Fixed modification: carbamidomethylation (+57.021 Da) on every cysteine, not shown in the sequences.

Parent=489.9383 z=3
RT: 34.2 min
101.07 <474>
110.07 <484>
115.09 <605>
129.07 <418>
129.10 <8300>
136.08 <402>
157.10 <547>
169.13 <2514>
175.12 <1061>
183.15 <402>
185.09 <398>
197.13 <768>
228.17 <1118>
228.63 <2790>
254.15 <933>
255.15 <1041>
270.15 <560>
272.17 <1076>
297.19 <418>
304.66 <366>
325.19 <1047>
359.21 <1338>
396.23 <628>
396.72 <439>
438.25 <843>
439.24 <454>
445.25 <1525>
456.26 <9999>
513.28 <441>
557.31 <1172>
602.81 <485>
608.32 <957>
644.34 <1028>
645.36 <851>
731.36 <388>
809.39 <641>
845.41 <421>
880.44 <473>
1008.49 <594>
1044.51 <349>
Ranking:
  VKPVGAAGGSSTPSPR - near certain
Intensity explained: 79% | Protein: Killer cell lectin-like receptor subfamily G member 2 (KLRG2, A4D1S0) | Species: Homo sapiens | Order not shown by the fragments: V1-K2, P3-V4, G5-A7, G8-S10
Fragment ions:
internal GA-CO 101.07
internal GA 129.07
internal VG-CO 129.10
internal VG 157.10
internal PV-CO 169.13
y1+ 175.12
internal PS 185.09
internal PV 197.13
b2+ 228.17
y4++ 228.63
internal PVG 254.15
y2-NH3+ 255.15
y5-H2O++ 270.15
y2+ 272.17
internal PVGA 325.19
y3+ 359.21
y4-H2O+ 438.25
y4-NH3+ 439.24
y4+ 456.26
y5+ 557.31
y6+ 644.34
y9+ 845.41
y12+ 1044.51

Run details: The sample is from Homo sapiens. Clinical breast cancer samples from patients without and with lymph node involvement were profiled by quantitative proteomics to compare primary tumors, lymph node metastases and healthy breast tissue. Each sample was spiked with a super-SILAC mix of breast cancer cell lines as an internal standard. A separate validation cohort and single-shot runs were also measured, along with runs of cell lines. The sample: material: cell line. The digestion used trypsin. Fragmentation was carried out by HCD.